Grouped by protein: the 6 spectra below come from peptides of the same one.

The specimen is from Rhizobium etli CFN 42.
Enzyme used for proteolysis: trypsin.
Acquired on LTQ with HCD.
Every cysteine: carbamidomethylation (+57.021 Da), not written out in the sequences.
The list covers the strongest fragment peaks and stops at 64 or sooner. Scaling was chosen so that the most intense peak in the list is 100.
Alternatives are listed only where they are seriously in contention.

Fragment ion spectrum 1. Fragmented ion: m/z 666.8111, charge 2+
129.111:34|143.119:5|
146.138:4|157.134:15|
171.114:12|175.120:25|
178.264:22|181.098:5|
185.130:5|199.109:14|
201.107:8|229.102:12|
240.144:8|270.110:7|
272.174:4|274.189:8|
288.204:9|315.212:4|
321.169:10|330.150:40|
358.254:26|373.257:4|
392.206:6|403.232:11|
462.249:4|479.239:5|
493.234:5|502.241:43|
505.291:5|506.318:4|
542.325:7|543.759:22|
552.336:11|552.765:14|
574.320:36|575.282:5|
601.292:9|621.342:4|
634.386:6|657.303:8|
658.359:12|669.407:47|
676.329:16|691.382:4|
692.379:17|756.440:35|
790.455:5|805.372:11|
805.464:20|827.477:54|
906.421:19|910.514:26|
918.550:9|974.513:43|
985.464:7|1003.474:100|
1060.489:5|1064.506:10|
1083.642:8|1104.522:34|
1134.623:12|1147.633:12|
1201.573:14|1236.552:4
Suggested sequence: MPTPTETGDIDR
Reliability: confident, 99%
Explained peaks: 171.114 int(PT-CO); 175.120 y1; 181.098 int(PT-H2O); 199.109 int(PT); 201.107 a2; 229.102 b2; 330.150 b3; 403.232 y3; 493.234 y9-H2O++; 502.241 y9++; 543.759 y10-H2O++; 552.765 y10++; 575.282 y5; 601.292 y11++; 676.329 y6; 805.372 y7; 906.421 y8; 985.464 y9-H2O; 1003.474 y9; 1104.522 y10; 1201.573 y11

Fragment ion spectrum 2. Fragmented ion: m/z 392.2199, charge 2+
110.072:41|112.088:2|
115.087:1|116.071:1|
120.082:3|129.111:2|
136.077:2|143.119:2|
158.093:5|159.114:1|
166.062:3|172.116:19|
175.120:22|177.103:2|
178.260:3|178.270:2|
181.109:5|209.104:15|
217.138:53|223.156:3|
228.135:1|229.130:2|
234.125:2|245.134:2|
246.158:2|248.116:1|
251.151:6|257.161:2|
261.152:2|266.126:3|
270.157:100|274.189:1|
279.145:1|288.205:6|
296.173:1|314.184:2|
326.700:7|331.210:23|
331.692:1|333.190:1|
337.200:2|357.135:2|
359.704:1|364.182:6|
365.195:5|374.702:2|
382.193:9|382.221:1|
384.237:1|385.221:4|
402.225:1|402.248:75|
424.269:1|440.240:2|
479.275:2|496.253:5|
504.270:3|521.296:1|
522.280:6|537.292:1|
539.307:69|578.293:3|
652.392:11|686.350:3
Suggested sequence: MIHAGVR
Reliability: confident, 99%
Explained peaks: 110.072 immonium H; 112.088 immonium R-NH3; 158.093 y1-NH3; 175.120 y1; 181.109 int(HA-CO); 209.104 int(HA); 217.138 a2; 223.156 int(IH-CO); 228.135 int(AGV); 245.134 b2; 251.151 int(IH); 257.161 y2-NH3; 266.126 int(HAG); 270.157 y5++; 274.189 y2; 314.184 y3-NH3; 326.700 y6++; 331.210 y3; 364.182 b3-H2O; 365.195 int(HAGV); 382.193 b3; 384.237 y4-H2O; 385.221 y4-NH3; 402.248 y4; 522.280 y5-NH3; 539.307 y5; 652.392 y6

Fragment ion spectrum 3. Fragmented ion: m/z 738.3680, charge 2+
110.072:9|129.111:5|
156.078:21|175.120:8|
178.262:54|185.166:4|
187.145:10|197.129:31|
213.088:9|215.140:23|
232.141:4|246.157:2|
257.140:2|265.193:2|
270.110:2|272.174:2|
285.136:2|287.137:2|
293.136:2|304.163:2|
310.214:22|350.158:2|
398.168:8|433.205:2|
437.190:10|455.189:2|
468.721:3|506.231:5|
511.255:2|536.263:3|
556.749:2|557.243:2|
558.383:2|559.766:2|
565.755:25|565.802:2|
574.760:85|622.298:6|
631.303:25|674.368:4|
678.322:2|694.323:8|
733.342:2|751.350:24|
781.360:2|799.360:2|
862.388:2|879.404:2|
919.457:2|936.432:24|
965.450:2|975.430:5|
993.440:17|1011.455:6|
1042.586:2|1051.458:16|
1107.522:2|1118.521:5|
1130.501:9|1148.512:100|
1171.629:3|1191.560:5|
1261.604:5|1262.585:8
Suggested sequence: ITLPDGQGGTVSGHH
Reliability: confident, 99%
Explained peaks: 110.072 immonium H; 156.078 y1; 187.145 a2; 197.129 b2-H2O; 213.088 int(PD); 215.140 b2; 270.110 int(PDG); 293.136 y2; 310.214 b3-H2O; 350.158 y3; 398.168 int(PDGQ); 437.190 y4; 455.189 int(PDGQG); 468.721 y10++; 536.263 y5; 565.755 y12-H2O++; 574.760 y12++; 622.298 y13-H2O++; 631.303 y13++; 694.323 y7; 733.342 y8-H2O; 751.350 y8; 862.388 y9-NH3; 879.404 y9; 936.432 y10; 1051.458 y11; 1130.501 y12-H2O; 1148.512 y12; 1261.604 y13

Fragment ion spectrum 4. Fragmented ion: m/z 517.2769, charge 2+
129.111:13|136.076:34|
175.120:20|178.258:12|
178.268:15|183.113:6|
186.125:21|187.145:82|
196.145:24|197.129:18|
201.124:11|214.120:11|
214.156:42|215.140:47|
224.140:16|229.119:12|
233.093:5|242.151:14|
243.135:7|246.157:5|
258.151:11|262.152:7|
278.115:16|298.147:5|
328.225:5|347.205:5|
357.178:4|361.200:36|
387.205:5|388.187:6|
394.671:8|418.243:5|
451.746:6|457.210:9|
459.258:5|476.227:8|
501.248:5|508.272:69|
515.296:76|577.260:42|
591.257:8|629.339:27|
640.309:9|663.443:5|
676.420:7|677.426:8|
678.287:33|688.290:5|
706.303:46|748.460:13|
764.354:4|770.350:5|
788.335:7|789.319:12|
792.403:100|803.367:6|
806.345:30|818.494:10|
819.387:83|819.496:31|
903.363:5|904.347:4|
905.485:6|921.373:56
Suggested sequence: QIYNPATAR
Reliability: confident, 99%
Explained peaks: 136.076 immonium Y; 175.120 y1; 214.156 a2; 224.140 b2-H2O; 242.151 b2; 246.157 y2; 258.151 y5++; 347.205 y3; 387.205 b3-H2O; 388.187 b3-NH3; 418.243 y4; 501.248 b4-H2O; 508.272 prec-H2O++; 515.296 y5; 629.339 y6; 792.403 y7; 905.485 y8
Probably co-isolated: IDQSDDWR (2+), giving 229.119 b2; 357.178 b3; 361.200 y2; 476.227 y3; 591.257 y4; 678.287 y5; 806.345 y6; 921.373 y7

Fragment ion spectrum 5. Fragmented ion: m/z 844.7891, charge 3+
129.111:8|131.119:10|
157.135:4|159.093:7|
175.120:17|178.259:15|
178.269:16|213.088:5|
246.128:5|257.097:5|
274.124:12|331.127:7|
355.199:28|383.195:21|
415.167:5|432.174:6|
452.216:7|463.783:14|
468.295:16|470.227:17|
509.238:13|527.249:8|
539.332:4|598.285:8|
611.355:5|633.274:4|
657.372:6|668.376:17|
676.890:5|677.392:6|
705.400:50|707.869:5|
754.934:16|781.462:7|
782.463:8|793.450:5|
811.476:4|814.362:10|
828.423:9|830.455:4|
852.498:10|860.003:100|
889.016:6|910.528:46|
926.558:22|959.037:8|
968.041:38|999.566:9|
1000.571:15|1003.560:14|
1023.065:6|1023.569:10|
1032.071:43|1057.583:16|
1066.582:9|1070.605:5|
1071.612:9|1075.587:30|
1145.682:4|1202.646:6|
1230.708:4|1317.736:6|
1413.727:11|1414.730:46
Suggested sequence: [Gln->pyro-Glu]-QTGLSGADTPLVGPTIDLRPGQTVR
Reliability: confident, 99%
Explained peaks: 175.120 y1; 213.088 b2; 331.127 int(SGAD); 355.199 a4; 383.195 b4; 452.216 b5-H2O; 463.783 y8++; 470.227 b5; 509.238 b6-H2O; 527.249 b6; 598.285 b7; 657.372 y6; 668.376 y12-NH3++; 676.890 y12++; 677.392 y12++ isotope; 705.400 y13++; 754.934 y14++; 811.476 y15++; 814.362 b9; 860.003 y16++; 910.528 y17++; 926.558 y8; 959.037 y18-H2O++; 968.041 y18++; 1003.560 y19++; 1023.065 y20-H2O++; 1023.569 y9-H2O; 1032.071 y20++; 1066.582 y21-H2O++; 1075.587 y21++; 1202.646 y24-NH3++
Probably co-isolated: LCPDMAFAIGPLPER (2+), giving 274.124 b2; 611.355 y5; 781.462 y7; 852.498 y8; 999.566 y9; 1070.605 y10; 1413.727 y13

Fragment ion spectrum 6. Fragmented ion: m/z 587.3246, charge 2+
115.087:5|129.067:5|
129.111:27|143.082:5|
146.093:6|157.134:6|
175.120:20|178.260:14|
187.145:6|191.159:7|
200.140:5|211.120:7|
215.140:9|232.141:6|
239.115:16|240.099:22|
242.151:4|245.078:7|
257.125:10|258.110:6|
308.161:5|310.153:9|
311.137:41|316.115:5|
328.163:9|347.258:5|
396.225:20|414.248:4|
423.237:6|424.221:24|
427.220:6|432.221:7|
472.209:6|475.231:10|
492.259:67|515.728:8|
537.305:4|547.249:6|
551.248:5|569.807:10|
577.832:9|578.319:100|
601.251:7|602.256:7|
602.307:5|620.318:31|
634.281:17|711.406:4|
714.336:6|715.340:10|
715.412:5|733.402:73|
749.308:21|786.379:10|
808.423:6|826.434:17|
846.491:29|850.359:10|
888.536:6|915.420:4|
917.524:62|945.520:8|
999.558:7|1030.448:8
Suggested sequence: QQAILQPGYR
Reliability: confident, 99%
Explained peaks: 175.120 y1; 239.115 b2-H2O; 240.099 b2-NH3; 242.151 int(LQ); 257.125 b2; 310.153 b3-H2O; 311.137 b3-NH3; 328.163 b3; 396.225 int(LQPG); 423.237 b4-H2O; 424.221 b4-NH3; 475.231 y4-NH3; 492.259 y4; 537.305 b5-NH3; 578.319 prec-H2O++; 620.318 y5; 733.402 y6; 846.491 y7; 917.524 y8

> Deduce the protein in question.
Probable L-ascorbate oxidase protein (RHE_PD00035, Q8KKW5).

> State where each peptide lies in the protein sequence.
QIYNPATAR (65-73), QTGLSGADTPLVGPTIDLRPGQTVR (87-111), MPTPTETGDIDR (212-223), MIHAGVR (307-313), QQAILQPGYR (369-378), ITLPDGQGGTVSGHH (624-638).

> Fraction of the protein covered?
Sequence coverage: 78/638 residues, 12%.